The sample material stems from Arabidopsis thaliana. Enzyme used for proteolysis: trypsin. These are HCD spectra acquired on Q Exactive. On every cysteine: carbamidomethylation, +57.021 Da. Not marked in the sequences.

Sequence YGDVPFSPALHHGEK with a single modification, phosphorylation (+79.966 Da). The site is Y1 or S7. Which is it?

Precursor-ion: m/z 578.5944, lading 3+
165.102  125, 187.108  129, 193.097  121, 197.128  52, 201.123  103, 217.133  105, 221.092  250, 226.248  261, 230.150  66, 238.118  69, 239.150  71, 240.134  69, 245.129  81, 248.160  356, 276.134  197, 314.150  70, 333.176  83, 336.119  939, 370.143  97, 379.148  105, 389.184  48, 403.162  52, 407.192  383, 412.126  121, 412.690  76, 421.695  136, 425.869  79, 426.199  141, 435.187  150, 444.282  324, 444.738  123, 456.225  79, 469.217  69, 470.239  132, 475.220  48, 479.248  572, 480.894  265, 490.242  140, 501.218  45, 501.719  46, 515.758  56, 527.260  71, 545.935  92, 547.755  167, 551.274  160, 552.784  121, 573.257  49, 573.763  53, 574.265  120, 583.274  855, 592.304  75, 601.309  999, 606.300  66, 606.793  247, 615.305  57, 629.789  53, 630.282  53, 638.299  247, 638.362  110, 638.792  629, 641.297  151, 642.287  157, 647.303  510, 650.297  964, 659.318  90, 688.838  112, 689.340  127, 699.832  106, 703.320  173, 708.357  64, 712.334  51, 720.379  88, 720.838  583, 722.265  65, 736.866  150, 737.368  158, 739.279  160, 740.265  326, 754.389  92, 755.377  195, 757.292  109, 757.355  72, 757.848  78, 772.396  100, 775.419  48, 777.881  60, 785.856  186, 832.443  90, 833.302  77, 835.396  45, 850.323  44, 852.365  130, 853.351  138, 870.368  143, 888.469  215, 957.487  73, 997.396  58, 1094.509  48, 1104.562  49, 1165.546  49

Modification site S7, peptide YGDVPFS[+79.9663]PALHHGEK. S7, not Y1, is consistent with b2 at 221.092, b3 at 336.119 and y11++ at 650.297.

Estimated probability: 0.99
Fragment annotation:
ion	m/z
y11-H3PO4++	601.31
y11++	650.30
b3	336.12
y9-H3PO4++	479.25
a4	407.19
b2	221.09
y8	888.47
y14++	785.86
y14-H3PO4++ M+1	737.37
y11-H2O++	641.30
b4	435.19
y14-H3PO4++	736.87
y4	470.24
y8++	444.74
y10-H3PO4++	552.78
int PFS[+79.9663]	412.13
a2	193.10
y12++	699.83
parent-H3PO4+++	545.94
y6	720.38
y3	333.18
y9-H3PO4	957.49
y13-H3PO4++	708.36
y10-H3PO4	1104.56